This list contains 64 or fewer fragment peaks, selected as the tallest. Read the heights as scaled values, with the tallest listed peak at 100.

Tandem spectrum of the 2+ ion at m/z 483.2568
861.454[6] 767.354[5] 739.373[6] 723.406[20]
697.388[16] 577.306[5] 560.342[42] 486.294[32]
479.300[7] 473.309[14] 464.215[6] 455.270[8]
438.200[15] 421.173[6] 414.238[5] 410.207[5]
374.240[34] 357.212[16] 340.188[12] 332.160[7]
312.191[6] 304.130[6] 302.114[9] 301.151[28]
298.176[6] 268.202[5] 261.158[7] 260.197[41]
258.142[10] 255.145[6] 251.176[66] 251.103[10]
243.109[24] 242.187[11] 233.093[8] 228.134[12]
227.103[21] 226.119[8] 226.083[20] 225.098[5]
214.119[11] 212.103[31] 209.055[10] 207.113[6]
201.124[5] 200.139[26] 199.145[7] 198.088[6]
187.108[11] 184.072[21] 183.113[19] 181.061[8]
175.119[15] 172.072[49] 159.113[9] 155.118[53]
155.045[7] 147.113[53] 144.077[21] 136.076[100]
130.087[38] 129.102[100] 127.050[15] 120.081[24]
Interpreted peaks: 129.10 -> y1-H2O, 136.08 -> immonium Y, 147.11 -> y1, 172.07 -> b2, 560.34 -> y5, 260.20 -> y2, 130.09 -> y1-NH3, 374.24 -> y3, 301.15 -> internal SVN, 243.11 -> b3, 144.08 -> a2, 226.08 -> b3-NH3, 723.41 -> y6, 357.21 -> y3-NH3, 473.31 -> y4, 242.19 -> y2-H2O, 155.05 -> b2-NH3, 464.22 -> internal YSVN, 414.24 -> internal SVNL, 225.10 -> b3-H2O
Assignment: NGAYSVNLK - firm
Mods: none
Elemental formula: C42H68N12O14
Share of listed intensity explained: 52%
Species: Treponema denticola
Neutral mass: 964.499 Da
Residues the ladder does not order: N1-G2

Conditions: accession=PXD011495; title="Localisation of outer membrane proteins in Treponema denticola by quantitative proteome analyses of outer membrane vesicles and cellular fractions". The material is from Treponema denticola ATCC 35405. Proteolytic enzyme: trypsin. Run on Q Exactive, fragmented with HCD.